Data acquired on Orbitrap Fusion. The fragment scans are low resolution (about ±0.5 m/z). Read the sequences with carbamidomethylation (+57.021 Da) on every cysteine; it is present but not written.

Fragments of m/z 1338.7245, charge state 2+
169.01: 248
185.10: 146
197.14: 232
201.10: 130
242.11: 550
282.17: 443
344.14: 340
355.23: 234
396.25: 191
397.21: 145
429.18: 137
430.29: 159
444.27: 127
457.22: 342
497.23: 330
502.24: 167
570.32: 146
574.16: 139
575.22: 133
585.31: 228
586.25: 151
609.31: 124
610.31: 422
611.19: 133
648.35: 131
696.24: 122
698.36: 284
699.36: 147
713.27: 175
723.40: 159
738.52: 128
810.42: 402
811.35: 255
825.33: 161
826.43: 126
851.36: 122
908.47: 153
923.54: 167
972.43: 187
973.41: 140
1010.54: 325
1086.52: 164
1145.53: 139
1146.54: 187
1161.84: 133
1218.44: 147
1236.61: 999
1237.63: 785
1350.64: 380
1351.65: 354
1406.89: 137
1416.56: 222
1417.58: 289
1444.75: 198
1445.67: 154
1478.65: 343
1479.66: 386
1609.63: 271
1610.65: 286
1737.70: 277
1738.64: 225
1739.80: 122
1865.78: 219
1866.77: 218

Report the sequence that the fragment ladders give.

Neutral precursor mass: 2675.434 Da, from m/z 1338.7245 at charge 2+.

y series from the C-terminal end, starting value H2O + H+ (19.018):
y 185.10: +166.08 = an unassigned stretch
y 282.17: +97.07 = P
y 396.25: +114.08 = N
y 497.23: +100.98 = T
y 610.31: +113.08 = L/I
y 723.40: +113.09 = L/I
y 810.42: +87.02 = S
y 923.54: +113.12 = L/I
y 1010.54: +87.00 = S
y 1236.61: +226.07 = a mass that would fit E + P, or L/I + L/I
y 1350.64: +114.03 = N
y 1478.65: +128.01 = K/Q
y 1609.63: +130.98 = M
y 1737.70: +128.07 = K/Q
y 1865.78: +128.08 = K/Q
Gap from the last y ion to MH+: 810.66 = an unassigned stretch

Beginning at a proton (1.007), read the b ions from the N-terminus:
b2 242.11: +241.10 = a mass that would fit K/Q + L/I
b3 355.23: +113.12 = L/I
b 698.36: +343.13 = an unassigned stretch

The complement of y 1865.78 lies 113.31 from b 698.36: L/I

Reading, N- to C-terminus: (241.10 Da)L(343.13 Da)L(K/Q)(K/Q)M(K/Q)N(226.07 Da)SLSLLTNP(166.08 Da) (unresolved stretches are given as masses). Read L as L or I.

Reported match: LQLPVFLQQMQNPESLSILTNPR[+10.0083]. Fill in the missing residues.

LQ weighs 241.143, for the gap of 241.10.
PVF weighs 343.190, for the gap of 343.13.
PE weighs 226.095, for the gap of 226.07.
R[+10.0083] weighs 166.109, for the gap of 166.08.
The peptide's calculated mass is 2675.434 Da.

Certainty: secure
Peak labels:
mz,ion
185.10,y1
242.11,b2
282.17,y2
355.23,b3
396.25,y3
497.23,y4
610.31,y5
611.19,y5 iso1
698.36,b6
699.36,b6 iso1
723.40,y6
810.42,y7
923.54,y8
1010.54,y9
1161.84,y20(2+)
1236.61,y11
1237.63,y11 iso1
1350.64,y12
1351.65,y12 iso1
1478.65,y13
1479.66,y13 iso1
1609.63,y14
1610.65,y14 iso1
1737.70,y15
1738.64,y15 iso1
1865.78,y16
1866.77,y16 iso1